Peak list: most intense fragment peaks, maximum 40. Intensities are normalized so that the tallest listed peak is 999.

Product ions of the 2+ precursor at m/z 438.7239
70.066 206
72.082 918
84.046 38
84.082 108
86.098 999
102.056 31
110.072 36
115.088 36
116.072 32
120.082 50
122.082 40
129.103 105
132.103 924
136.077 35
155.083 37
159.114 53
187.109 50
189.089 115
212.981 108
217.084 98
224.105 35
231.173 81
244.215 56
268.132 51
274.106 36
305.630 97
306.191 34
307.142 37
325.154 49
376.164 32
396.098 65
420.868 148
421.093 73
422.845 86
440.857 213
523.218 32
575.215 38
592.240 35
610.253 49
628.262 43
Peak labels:
- y(1), 132.10
- y(2), 231.17
- b(2), 217.08
- b(3), 274.11
- b(7)-H2O, 628.26
- a(2), 189.09
- internal-GP, 155.08
- internal-SV-CO, 159.11
- internal-SV, 187.11
- imm(P), 70.07
- imm(V), 72.08
- imm(E-H2O), 84.05
- imm(L/I), 86.10
- imm(E), 102.06
Rank 1: SEGPSTSVL (99%)
Modified residues: none
Chemical formula: C36H61N9O16
Monoisotopic mass: 875.4236 Da
Share of listed intensity explained: 68%
Bond coverage: 4 of 8
Source protein: Melanoma-associated antigen E1 (MAGEE1, Q9HCI5)
Residues: 61-69
Organism: Homo sapiens

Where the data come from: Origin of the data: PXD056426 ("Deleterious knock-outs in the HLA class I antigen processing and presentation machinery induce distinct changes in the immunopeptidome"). In terms of species, the sample is from Homo sapiens. Peptides analyzed as is, no protease digest. Instrument: Q Exactive HF, HCD.